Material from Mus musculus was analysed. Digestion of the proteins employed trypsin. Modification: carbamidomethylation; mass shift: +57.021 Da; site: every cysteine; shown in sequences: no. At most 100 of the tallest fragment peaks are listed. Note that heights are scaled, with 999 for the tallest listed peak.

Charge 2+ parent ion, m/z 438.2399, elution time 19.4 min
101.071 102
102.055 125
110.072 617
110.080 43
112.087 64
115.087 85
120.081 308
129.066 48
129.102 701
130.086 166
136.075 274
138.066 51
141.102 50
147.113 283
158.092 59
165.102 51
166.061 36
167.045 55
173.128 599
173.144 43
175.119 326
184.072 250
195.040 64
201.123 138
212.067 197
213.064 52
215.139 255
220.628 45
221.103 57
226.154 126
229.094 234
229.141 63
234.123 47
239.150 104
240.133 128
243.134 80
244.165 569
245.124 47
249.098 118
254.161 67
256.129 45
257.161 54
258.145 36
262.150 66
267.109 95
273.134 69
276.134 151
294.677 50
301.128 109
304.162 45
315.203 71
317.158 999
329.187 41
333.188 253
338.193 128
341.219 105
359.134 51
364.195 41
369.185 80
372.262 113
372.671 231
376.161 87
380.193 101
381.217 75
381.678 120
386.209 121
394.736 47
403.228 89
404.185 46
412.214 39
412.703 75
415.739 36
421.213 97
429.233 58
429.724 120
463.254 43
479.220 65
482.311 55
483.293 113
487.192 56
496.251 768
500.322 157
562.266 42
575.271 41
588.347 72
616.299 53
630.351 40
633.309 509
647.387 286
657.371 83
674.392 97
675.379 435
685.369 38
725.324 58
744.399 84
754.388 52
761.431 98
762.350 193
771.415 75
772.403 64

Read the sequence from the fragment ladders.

The precursor's neutral mass is 874.465 Da, given m/z 438.2399 and charge 2+.

Stepping through the y ions from the C-terminus, beginning from water plus a proton (19.018):
y1 147.113: +128.095 = K
y2 244.165: +97.052 = P
y3 372.262: +128.097 = K
y4 500.322: +128.060 = Q
y5 647.387: +147.065 = F
y6 761.431: +114.044 = N
What is left from the last y ion to MH+: 114.04 = N

b series, read from the N-terminus, beginning at a proton (1.007):
b2 229.094: +228.087 = possibly M + P, or N + N
b3 376.161: +147.067 = F

The peptide comes out as NNFQKPK, calculated mass 874.466 Da.

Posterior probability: 99%
Explained peaks: 101.071 is Imm-Q, 120.081 is Imm-F, 129.102 is y1-H2O+, 130.086 is y1-NH3+, 147.113 is y1+, 212.067 is b2-NH3+, 226.154 is y2-H2O+, 229.094 is b2+, 244.165 is y2+, 359.134 is b3-NH3+, 372.262 is y3+, 376.161 is b3+, 381.217 is y6++, 429.233 is precursor-H2O++, 429.724 is precursor-NH3++, 482.311 is y4-H2O+, 483.293 is y4-NH3+, 487.192 is b4-NH3+, 500.322 is y4+, 647.387 is y5+, 744.399 is y6-NH3+, 761.431 is y6+